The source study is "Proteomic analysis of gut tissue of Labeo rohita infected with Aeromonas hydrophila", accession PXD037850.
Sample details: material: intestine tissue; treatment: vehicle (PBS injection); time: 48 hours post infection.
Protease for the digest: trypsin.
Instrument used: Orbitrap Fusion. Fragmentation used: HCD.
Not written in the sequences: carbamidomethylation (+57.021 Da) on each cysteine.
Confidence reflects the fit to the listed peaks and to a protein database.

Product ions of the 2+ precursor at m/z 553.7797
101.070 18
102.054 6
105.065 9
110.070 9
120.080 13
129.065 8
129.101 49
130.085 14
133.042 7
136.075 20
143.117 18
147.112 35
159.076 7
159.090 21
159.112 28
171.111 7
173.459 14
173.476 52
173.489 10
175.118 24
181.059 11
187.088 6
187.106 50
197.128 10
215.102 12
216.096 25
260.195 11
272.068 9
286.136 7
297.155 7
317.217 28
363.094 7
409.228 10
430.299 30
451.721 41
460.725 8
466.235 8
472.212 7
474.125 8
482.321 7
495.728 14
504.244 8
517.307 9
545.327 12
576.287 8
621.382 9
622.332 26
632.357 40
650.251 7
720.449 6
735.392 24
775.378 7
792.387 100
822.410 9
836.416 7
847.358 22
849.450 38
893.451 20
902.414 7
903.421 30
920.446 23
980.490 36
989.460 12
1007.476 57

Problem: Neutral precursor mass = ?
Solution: 1105.545 Da, i.e. (m/z − 1.00728) × 2.

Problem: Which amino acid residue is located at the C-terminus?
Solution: Lysine (K)

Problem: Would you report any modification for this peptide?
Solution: No, nothing to report.

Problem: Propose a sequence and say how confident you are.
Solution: VSQCSDLGLK
Probability: 99%

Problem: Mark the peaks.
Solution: 147.112: y1 +K | 260.195: y2 +L | 317.217: y3 +G | 430.299: y4 +L | 545.327: y5 +D | 632.357: y6 +S | 792.387: y7 +C | 920.446: y8 +Q | 460.725: y8^2 | 1007.476: y9 +S | 504.244: y9^2 | 187.106: b2 +VS | 847.358: b8 | 129.101: y1-18 | 130.085: y1-17 | 903.421: y8-17 | 451.721: y8-18^2 | 989.460: y9-18 | 495.728: y9-17^2 | 297.155: b3-18 | 159.112: a2 | 143.117: internal LG-28 | 171.111: internal LG | 216.096: internal SQ | 286.136: internal DLG | 363.094: internal CSD | 101.070: immonium Q | 133.042: immonium C(cam)

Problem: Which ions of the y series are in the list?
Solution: y1, y2, y3, y4, y5, y6, y7, y8 and y9.

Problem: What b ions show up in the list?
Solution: b2 and b8.

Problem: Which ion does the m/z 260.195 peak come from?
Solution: m/z 260.195 corresponds to y2, i.e. the last 2 residues (LK), charge 1+.

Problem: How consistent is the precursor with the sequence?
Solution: Calc. m/z 553.7792, error +1.0 ppm.